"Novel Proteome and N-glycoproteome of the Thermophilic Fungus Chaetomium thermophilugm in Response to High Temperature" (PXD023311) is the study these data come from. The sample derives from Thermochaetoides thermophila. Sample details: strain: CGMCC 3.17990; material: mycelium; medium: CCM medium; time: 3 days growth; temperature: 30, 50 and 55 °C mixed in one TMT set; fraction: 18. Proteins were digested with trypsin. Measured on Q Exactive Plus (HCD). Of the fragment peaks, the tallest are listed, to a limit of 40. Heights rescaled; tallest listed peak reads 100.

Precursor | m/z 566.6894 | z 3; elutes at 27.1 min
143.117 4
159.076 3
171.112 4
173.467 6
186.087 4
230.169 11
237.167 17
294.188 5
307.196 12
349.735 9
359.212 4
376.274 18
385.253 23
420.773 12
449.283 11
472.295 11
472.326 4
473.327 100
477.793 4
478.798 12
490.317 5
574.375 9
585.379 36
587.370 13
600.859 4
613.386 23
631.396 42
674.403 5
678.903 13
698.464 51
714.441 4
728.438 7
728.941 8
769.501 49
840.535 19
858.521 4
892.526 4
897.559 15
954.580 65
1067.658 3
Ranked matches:
- (+229.16)-EIILAAGGLGTPK(+229.16), confident, 99%
Calculated mass: 1697.0493 Da | From protein: Uncharacterized protein (CTHT_0048040, G0SAW6) | Location: 314-326 | Precursor neutral mass: 1697.046 Da
Annotated peaks:
473.33: y2
954.58: b8
698.46: b4
769.50: b5
631.40: y4
585.38: b3
613.39: y4-H2O
840.54: b6
376.27: y1
237.17: y2^2
897.56: b7
307.20: y4-H2O^2
472.30: b2
230.17: cleaved tag
574.38: y3
858.52: y7
186.09: internal AGG
359.21: b1
143.12: internal GL-CO
171.11: internal GL
159.08: internal GT
1067.66: b9